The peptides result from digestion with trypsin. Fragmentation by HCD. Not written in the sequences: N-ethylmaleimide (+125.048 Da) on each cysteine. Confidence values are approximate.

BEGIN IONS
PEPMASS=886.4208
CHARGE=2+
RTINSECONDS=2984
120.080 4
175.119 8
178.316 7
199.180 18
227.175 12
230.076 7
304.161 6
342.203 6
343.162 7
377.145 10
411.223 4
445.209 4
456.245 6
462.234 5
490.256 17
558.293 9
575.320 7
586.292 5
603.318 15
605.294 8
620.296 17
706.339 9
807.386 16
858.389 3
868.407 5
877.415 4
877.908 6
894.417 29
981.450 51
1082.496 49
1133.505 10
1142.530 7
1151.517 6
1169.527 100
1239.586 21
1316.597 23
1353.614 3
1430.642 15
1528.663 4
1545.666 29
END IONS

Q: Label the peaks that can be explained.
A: 175.12 is y1, 304.16 is y2, 605.29 is y5, 706.34 is y6, 807.39 is y7, 894.42 is y8, 981.45 is y9, 1082.50 is y10, 1169.53 is y11, 1316.60 is y12, 1430.64 is y13, 1545.67 is y14, 227.18 is b2, 342.20 is b3, 456.25 is b4, 603.32 is b5, 1151.52 is y11-H2O, 586.29 is b5-NH3, 199.18 is a2, 575.32 is a5, 877.42 is p-H2O²⁺, 877.91 is p-NH3²⁺, 230.08 is int DN, 343.16 is int LDN, 377.15 is int DNF, 120.08 is imm F

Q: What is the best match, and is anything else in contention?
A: ILDNFSTSSTTDSVER
Confidence: secure, 99%

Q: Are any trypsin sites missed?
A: Missed cleavages: none.

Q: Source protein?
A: BY PROTMAP: gi|342321232|gb|EGU13166.1| ADP/ATP carrier receptor [Rhodotorula glutinis ATCC 204091] (FGENESH: predicted gene_9.508, A0A0K3CQ54, Rhodotorula toruloides), residues 215 to 230; number of other genes with the same peptide: 3.